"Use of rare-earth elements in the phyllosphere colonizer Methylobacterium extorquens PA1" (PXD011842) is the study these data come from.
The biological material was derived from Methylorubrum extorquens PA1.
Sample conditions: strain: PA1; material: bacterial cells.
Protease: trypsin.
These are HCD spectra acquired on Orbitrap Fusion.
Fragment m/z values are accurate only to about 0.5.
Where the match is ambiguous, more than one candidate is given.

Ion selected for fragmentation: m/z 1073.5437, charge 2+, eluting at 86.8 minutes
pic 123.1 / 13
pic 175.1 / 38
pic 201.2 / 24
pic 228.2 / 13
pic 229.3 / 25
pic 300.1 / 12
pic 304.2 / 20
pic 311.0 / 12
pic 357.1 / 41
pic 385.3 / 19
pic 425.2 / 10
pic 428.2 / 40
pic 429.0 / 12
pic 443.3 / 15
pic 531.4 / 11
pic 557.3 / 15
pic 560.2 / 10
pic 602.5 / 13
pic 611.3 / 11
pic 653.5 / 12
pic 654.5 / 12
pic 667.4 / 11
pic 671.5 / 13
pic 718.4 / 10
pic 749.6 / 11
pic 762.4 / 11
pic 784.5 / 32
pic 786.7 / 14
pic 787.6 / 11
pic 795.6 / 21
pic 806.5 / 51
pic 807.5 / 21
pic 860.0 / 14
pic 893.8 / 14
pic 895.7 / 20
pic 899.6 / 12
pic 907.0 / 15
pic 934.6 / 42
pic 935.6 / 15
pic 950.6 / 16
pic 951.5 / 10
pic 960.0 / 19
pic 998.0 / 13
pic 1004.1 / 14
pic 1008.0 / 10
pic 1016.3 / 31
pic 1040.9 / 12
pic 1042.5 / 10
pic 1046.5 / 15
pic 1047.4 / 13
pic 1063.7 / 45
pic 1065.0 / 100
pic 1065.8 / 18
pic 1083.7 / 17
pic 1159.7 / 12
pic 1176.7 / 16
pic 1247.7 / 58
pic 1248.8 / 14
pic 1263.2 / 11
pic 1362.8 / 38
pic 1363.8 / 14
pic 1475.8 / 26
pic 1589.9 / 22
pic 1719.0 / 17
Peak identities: {"y1": 175.1, "y2": 304.2, "y4": 531.4, "y5": 602.5, "y6": 749.6, "y7": 806.5, "y8": 934.6, "y9": 1063.7, "y10": 1176.7, "y11": 1247.7, "y12": 1362.8, "y13": 1475.8, "y14": 1589.9, "y14++": 795.6, "y15": 1719.0, "y15++": 860.0, "y16++": 895.7, "y18++": 1016.3, "b2": 229.3, "b3": 357.1, "b4": 428.2, "b5": 557.3, "b6": 671.5, "b7": 784.5, "b8": 899.6, "b10": 1083.7, "y9-NH3": 1046.5, "y10-NH3": 1159.7, "b6-H2O": 653.5, "b6-NH3": 654.5, "a2": 201.2, "p-H2O++": 1065.0, "b4 M+1": 429.0, "y7 M+1": 807.5, "y8 M+1": 935.6, "y11 M+1": 1248.8, "y12 M+1": 1363.8}
Putative IDs:
  DLQAENLDALEKGFANLER - 0.99
Theoretical neutral mass: 2145.0702 Da
Share of listed intensity explained: 73%
Protein match: Formate--tetrahydrofolate ligase (fhs, A9VZT0)
Order taken from the database: N16-L17